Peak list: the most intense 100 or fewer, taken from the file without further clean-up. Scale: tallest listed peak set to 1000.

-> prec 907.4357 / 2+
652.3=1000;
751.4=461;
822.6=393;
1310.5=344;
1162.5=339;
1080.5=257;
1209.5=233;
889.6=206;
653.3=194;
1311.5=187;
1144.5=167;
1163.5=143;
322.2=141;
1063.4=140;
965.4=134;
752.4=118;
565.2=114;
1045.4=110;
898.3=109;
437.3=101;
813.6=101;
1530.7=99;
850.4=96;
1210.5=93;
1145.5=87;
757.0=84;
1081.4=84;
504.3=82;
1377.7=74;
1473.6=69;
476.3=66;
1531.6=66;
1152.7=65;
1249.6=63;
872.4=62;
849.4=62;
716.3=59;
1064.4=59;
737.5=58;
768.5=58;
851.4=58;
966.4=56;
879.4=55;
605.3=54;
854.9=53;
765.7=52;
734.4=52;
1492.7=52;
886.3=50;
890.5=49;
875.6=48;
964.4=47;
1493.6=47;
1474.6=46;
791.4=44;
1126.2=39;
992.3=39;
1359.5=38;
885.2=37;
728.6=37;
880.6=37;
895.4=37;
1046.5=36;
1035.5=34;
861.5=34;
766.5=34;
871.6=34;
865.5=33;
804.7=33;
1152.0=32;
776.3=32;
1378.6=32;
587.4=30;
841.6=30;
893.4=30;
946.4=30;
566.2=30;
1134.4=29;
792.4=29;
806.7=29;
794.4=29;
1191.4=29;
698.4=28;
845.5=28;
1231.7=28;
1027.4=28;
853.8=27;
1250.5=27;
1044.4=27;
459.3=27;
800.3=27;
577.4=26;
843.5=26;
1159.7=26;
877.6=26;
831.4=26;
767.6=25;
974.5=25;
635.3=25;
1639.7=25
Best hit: GILGYTEDDVVSQDFR
P(correct): 99%
Molecular formula: C79H120N20O29 | Precursor mass error: +2.1 ppm | Bonds covered: 14 of 15 | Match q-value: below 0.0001
Ions assigned:
322.2,y2
437.3,y3
565.2,y4
652.3,y5
751.4,y6
850.4,y7
965.4,y8
1080.5,y9
1209.5,y10
1310.5,y11
1473.6,y12
1530.7,y13
822.6,y14++
504.3,b5
605.3,b6
849.4,b8
964.4,b9
1063.4,b10
1162.5,b11
1249.6,b12
1377.7,b13
1492.7,b14
1639.7,b15
635.3,y5-NH3
1191.4,y10-H2O
757.0,y13-H2O++
813.6,y14-H2O++
587.4,b6-H2O
716.3,b7-H2O
831.4,b8-H2O
946.4,b9-H2O
1045.4,b10-H2O
1144.5,b11-H2O
476.3,a5
577.4,a6
1035.5,a10
898.3,precursor-H2O++
566.2,y4 M+1
653.3,y5 M+1
752.4,y6 M+1
851.4,y7 M+1
966.4,y8 M+1
1046.5,b10-H2O M+1
1064.4,b10 M+1
1081.4,y9 M+1
1145.5,b11-H2O M+1
1163.5,b11 M+1
1210.5,y10 M+1
1250.5,b12 M+1
1311.5,y11 M+1
1378.6,b13 M+1
1493.6,b14 M+1
1531.6,y13 M+1

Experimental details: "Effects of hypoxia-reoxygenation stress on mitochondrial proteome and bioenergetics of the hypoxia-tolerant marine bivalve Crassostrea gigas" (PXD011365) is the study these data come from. The sample material stems from Magallana gigas. Digested with trypsin. Low-resolution MS/MS; allow 0.5 m/z on fragment masses.